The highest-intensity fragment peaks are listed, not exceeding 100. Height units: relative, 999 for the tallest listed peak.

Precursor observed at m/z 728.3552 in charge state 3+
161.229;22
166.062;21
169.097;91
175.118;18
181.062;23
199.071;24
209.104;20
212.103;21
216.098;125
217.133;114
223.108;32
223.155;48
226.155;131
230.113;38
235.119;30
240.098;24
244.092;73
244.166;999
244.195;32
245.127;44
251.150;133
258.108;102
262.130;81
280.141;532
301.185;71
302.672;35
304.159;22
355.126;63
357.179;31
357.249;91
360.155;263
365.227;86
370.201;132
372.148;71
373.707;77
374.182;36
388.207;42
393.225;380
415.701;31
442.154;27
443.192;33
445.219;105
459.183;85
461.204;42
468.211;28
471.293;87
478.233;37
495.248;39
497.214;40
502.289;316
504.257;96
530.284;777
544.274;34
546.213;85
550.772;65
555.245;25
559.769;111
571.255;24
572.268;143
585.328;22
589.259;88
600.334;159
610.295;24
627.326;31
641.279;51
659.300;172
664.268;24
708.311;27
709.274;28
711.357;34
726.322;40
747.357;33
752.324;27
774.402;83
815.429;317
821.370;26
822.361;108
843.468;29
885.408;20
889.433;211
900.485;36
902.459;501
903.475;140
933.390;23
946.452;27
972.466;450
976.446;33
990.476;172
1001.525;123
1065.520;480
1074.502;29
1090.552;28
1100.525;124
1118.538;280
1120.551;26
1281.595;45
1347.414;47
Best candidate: AAHIHPFDTQYSSQENIPK
Est. probability: 0.99
Runners-up: none
Chemical formula: C97H143N27O31
Calculated monoisotopic mass: 2182.0443 Da
Error: -0.3 ppm
Share of listed intensity explained: 76%
Residues whose order the peaks leave open: A1-H3, P6-F7, S13-Q14, P18-K19
Peak assignments: 244.166 [y2] | 357.249 [y3] | 471.293 [y4] | 600.334 [y5] | 815.429 [y7] | 902.459 [y8] | 1065.520 [y9] | 280.141 [b3] | 393.225 [b4] | 530.284 [b5] | 774.402 [b7] | 889.433 [b8] | 445.219 [b8++] | 990.476 [b9] | 1118.538 [b10] | 559.769 [b10++] | 1281.595 [b11] | 226.155 [y2-H2O] | 262.130 [b3-H2O] | 972.466 [b9-H2O] | 1100.525 [b10-H2O] | 550.772 [b10-H2O++] | 365.227 [a4] | 502.289 [a5] | 209.104 [AH internal] | 212.103 [TQ-H2O internal] | 216.098 [SQ internal] | 217.133 [PF-CO internal] | 223.155 [HI-CO internal] | 230.113 [TQ internal] | 235.119 [HP internal] | 240.098 [QE-H2O internal] | 244.092 [EN internal] | 245.127 [PF internal] | 251.150 [HI internal] | 258.108 [QE internal] | 357.179 [ENI internal] | 360.155 [PFD internal] | 388.207 [HIH internal] | 459.183 [SQEN internal] | 461.204 [PFDT internal] | 497.214 [HPFD internal] | 589.259 [PFDTQ internal] | 752.324 [PFDTQY internal]

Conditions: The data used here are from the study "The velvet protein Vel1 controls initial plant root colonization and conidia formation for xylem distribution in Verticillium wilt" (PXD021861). Derived from Verticillium dahliae JR2. Experimental condition: strain: JR2; material: mycelium; medium: potato dextrose medium; time: 72 h growth; extract: GFP-Trap affinity pull-down. Digestion protease: trypsin. These spectra were measured on Q Exactive HF. Fragment peaks have been charge-reduced to 1+ wherever their charge could be determined.